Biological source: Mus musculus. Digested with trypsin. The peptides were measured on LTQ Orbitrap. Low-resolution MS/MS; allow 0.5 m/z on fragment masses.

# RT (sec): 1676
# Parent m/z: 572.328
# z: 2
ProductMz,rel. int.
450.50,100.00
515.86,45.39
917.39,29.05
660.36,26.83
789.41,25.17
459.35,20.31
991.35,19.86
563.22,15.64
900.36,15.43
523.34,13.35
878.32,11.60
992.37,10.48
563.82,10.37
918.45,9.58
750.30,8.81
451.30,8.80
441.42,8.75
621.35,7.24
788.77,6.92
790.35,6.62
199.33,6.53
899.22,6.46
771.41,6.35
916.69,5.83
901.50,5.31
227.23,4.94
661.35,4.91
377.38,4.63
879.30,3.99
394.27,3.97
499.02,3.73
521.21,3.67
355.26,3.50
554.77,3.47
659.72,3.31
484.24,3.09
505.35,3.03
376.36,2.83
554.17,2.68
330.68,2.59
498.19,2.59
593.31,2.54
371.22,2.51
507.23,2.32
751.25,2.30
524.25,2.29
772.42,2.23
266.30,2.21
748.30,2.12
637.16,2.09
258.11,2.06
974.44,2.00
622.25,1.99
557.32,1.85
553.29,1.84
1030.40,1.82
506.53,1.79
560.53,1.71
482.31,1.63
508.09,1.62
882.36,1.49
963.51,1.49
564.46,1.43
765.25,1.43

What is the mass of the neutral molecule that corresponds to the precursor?
Evaluating 2 × (m/z − 1.00728) gives 1142.641 Da.

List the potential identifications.
ILQEHEQIK[Label:13C(6)]
Certainty: almost certain, 99%

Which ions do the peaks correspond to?
450.50 (y7-H2O^2), 515.86 (y8^2), 917.39 (y7), 660.36 (y5), 789.41 (y6), 459.35 (y7^2), 991.35 (b8), 563.22 (precursor-H2O^2), 900.36 (y7-NH3), 523.34 (y4), 878.32 (b7), 992.37 (b8 13C), 918.45 (y7 13C), 750.30 (b6), 621.35 (b5), 790.35 (y6 13C), 771.41 (y6-H2O), 901.50 (y7-NH3 13C), 227.23 (b2), 661.35 (y5 13C), 879.30 (b7 13C), 394.27 (y3), 355.26 (b3), 484.24 (b4), 505.35 (y4-H2O), 330.68 (y5^2), 593.31 (a5), 751.25 (b6 13C), 524.25 (y4 13C), 266.30 (y2), 974.44 (b8-NH3), 622.25 (b5 13C)